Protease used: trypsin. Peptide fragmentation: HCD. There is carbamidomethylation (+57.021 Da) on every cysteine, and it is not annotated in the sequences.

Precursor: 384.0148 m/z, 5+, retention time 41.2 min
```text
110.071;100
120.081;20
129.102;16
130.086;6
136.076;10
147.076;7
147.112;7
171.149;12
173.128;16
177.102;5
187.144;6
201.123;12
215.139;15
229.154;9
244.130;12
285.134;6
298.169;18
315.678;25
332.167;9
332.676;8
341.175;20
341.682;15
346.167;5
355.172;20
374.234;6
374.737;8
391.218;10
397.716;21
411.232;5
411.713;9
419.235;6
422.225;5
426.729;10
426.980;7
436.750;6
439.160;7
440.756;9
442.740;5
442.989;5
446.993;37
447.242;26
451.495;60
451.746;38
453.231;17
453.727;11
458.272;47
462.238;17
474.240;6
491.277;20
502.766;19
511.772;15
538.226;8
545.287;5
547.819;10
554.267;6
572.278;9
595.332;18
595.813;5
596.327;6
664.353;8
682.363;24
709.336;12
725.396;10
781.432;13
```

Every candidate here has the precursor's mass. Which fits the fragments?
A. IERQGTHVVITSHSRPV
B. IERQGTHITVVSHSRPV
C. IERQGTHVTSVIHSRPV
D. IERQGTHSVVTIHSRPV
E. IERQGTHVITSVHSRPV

B, IERQGTHITVVSHSRPV. Match counts for b and y ions: 9 for A, 13 for B, 8 for C, 7 for D and 9 for E.

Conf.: confident
Matched peaks: 110.071: imm H; 215.139: y2; 298.169: y5++; 332.676: y6-H2O++; 341.682: y6++; 391.218: y7++; 411.232: y11+++; 411.713: b7++; 440.756: y8++; 458.272: y4; 491.277: y9++; 547.819: y10++; 595.332: y5; 664.353: y6-H2O; 682.363: y6; 781.432: y7